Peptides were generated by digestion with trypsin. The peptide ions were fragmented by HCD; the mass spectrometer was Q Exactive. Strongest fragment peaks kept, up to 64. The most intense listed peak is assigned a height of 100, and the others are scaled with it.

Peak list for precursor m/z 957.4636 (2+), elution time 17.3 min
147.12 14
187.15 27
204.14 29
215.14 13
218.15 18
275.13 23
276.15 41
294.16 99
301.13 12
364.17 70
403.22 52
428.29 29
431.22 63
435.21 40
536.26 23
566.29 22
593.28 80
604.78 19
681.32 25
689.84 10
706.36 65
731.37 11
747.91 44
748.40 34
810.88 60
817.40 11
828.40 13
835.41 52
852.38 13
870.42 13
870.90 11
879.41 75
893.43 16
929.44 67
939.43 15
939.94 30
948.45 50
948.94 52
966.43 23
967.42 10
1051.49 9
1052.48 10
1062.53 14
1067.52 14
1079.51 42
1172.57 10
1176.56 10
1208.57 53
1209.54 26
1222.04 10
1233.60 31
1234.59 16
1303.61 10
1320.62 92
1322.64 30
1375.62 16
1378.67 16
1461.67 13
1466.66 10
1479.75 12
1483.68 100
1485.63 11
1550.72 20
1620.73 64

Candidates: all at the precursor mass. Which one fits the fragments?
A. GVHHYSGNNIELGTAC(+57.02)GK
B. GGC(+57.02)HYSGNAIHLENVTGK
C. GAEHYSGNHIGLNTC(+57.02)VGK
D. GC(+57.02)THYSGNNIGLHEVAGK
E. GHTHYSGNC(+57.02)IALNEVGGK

A, sequence GVHHYSGNNIELGTAC(+57.02)GK.

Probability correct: 0.99
Fragment ions: 147.12 [y1], 204.14 [y2], 275.13 [internal-HH], 276.15 [b3-H2O], 294.16 [b3], 301.13 [internal-HY], 364.17 [y3], 403.22 [a4], 431.22 [b4], 435.21 [y4], 536.26 [y5], 593.28 [y6], 604.78 [b11^2], 681.32 [b6], 689.84 [b13^2], 706.36 [y7], 731.37 [b14-H2O^2], 810.88 [y15^2], 817.40 [y8-H2O], 835.41 [y8], 852.38 [b8], 870.42 [y16-H2O^2], 870.90 [y16-NH3^2], 879.41 [y16^2], 948.45 [precursor-H2O^2], 948.94 [precursor-NH3^2], 966.43 [b9], 1062.53 [y10], 1079.51 [b10], 1176.56 [y11], 1208.57 [b11], 1233.60 [y12], 1303.61 [b12-H2O], 1320.62 [y13], 1378.67 [b13], 1461.67 [b14-H2O], 1466.66 [y14-NH3], 1483.68 [y14], 1550.72 [b15], 1620.73 [y15]